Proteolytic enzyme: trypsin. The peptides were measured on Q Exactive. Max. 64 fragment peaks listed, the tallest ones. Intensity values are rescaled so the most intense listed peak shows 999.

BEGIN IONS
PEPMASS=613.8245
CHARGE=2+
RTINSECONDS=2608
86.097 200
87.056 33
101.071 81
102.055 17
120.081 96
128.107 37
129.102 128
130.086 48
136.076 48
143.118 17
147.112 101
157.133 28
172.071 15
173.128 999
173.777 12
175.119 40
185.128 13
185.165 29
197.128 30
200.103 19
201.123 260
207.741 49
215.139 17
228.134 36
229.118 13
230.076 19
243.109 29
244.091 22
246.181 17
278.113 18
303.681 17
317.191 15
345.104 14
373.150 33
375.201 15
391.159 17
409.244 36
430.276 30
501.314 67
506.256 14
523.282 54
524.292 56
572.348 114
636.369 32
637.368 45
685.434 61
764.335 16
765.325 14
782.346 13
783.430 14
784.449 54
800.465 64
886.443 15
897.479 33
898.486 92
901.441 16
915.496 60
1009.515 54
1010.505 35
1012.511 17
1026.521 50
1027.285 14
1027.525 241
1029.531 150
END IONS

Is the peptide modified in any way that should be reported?
Modifications to report: none.

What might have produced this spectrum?
TVENFLNYVK
P(correct): 0.99
Also possible: none close

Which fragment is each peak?
86.097 -> immonium L/I | 87.056 -> immonium N | 102.055 -> immonium E | 120.081 -> immonium F | 129.102 -> y1-H2O | 130.086 -> y1-NH3 | 136.076 -> immonium Y | 147.112 -> y1 | 173.128 -> a2 | 201.123 -> b2 | 228.134 -> internal LN | 229.118 -> internal VE | 244.091 -> internal EN | 246.181 -> y2 | 278.113 -> internal NY | 373.150 -> internal ENF-H2O | 375.201 -> internal NFL | 391.159 -> internal ENF | 409.244 -> y3 | 506.256 -> y4-NH3 | 523.282 -> y4 | 636.369 -> y5 | 783.430 -> y6 | 897.479 -> y7 | 1026.521 -> y8